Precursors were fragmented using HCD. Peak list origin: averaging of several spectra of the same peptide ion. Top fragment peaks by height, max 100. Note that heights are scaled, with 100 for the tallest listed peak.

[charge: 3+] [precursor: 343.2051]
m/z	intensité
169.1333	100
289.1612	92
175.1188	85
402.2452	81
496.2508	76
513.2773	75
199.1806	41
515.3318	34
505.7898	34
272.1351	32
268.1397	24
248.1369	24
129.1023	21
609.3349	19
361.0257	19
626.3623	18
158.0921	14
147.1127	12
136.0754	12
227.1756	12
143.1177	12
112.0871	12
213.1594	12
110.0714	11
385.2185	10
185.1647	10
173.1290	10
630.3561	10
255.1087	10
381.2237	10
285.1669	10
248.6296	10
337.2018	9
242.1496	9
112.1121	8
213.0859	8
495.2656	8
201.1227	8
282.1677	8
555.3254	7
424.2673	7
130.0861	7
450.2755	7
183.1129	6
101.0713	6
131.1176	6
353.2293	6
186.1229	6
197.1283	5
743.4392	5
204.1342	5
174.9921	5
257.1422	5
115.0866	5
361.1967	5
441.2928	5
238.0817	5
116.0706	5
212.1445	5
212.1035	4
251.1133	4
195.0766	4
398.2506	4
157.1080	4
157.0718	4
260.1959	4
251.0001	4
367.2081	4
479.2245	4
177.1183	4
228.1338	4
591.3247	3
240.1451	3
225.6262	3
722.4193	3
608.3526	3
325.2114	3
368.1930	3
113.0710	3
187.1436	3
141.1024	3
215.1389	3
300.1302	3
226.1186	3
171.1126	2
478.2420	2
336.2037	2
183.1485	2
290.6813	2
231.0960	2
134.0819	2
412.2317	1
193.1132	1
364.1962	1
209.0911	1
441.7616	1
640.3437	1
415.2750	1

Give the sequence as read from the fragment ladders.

Precursor: m/z 343.2051; charge: 3+; neutral mass: 1026.593 Da.

From a start of water plus a proton (19.018), the y ions read from the C-terminal end:
y1 175.1188: +156.1010 = R
y2 289.1612: +114.0424 = N
y3 402.2452: +113.0840 = L/I
y4 515.3318: +113.0866 = L/I
y5 630.3561: +115.0243 = D
y6 743.4392: +113.0831 = L/I
Taking the last y ion from MH+ leaves 284.16 = a gap (could be Q + R, in either order)

Here is the b series, read from the N-terminus and starting from a proton (1.007):
b2 285.1669: +284.1596 = a gap (could be Q + R, in either order)
b3 398.2506: +113.0837 = L/I
b4 513.2773: +115.0267 = D
b5 626.3623: +113.0850 = L/I
Mass difference, last b ion to MH+ minus H2O: 383.23 = an unassigned stretch

Together the steps give [284.1596 Da]LDLLNR, with each open stretch written as its mass. I and L are not distinguished.

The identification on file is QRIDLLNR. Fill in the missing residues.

- QR: calculated 284.160, observed 284.1596
The whole peptide comes to 1026.593 Da, against 1026.593 measured.

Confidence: near certain, 99%
Fragment matches:
ion	m/z
y2	289.1612
y1	175.1188
y3	402.2452
b4-NH3	496.2508
b4	513.2773
internal LL-CO	199.1806
y4	515.3318
y2-NH3	272.1351
b2-NH3	268.1397
b4-H2O²⁺	248.1369
b5-NH3	609.3349
b5	626.3623
y1-NH3	158.0921
internal LL	227.1756
immonium R-NH3	112.0871
y3-NH3	385.2185
y5	630.3561
b3-NH3	381.2237
b2	285.1669
b4-NH3²⁺	248.6296
parent-H2O³⁺	337.2018
b4-H2O	495.2656
y7²⁺	450.2755
a1	101.0713
y6	743.4392
b4²⁺	257.1422
b3	398.2506
y1-H2O	157.1080
internal LN	228.1338
b6-NH3	722.4193
b5-H2O	608.3526
b2-H2O²⁺	134.0819
y3-NH3²⁺	193.1132
y7-NH3²⁺	441.7616